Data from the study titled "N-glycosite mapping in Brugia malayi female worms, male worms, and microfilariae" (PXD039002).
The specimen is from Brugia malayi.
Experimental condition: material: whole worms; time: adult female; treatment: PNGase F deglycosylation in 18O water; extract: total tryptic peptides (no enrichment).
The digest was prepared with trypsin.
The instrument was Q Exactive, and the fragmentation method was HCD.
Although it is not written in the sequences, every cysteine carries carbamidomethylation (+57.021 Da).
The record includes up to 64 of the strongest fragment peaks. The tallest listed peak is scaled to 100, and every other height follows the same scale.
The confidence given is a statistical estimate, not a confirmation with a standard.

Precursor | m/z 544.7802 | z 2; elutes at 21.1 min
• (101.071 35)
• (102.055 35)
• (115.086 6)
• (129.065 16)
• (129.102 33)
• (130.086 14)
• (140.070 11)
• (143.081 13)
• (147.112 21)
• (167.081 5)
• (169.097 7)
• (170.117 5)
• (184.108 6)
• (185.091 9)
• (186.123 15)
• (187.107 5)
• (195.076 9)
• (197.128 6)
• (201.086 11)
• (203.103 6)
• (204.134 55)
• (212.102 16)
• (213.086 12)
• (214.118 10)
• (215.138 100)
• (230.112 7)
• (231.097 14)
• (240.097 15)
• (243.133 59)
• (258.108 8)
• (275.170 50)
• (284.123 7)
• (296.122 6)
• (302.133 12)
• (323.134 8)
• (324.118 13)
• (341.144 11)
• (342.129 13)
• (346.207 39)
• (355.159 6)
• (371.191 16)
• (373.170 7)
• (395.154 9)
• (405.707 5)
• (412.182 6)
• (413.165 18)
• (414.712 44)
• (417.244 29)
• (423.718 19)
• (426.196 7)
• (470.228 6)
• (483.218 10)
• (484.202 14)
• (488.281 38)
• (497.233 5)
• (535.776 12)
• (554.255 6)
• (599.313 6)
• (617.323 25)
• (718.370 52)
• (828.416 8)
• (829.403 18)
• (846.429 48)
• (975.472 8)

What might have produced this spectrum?
LEQTEAAAAGK - 0.99

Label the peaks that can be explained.
immonium Q	101.071
immonium E	102.055
int AA-CO	115.086
int AG	129.065
y1-H2O	129.102
y1-NH3	130.086
int AA	143.081
y1	147.112
y2-H2O	186.123
y2-NH3	187.107
int EA	201.086
int TE-CO	203.103
y2	204.134
int QT-H2O	212.102
int TE-H2O	213.086
int AAA	214.118
a2	215.138
int QT	230.112
int TE	231.097
int EQ-H2O	240.097
b2	243.133
int EQ	258.108
y3	275.170
int TEA-H2O	284.123
int TEA	302.133
y4	346.207
b3	371.191
int TEAA	373.170
y9-H2O²⁺	414.712
y5	417.244
y9²⁺	423.718
y6	488.281
precursor-H2O²⁺	535.776
y7-H2O	599.313
y7	617.323
y8	718.370
y9-H2O	828.416
y9-NH3	829.403
y9	846.429
y10	975.472

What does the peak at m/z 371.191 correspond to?
Assignment for m/z 371.191: b3, i.e. the first 3 residues (LEQ), charge 1+.

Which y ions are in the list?
y1, y2, y3, y4, y5, y6, y7, y8, y9 and y10.

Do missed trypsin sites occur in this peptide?
There are none.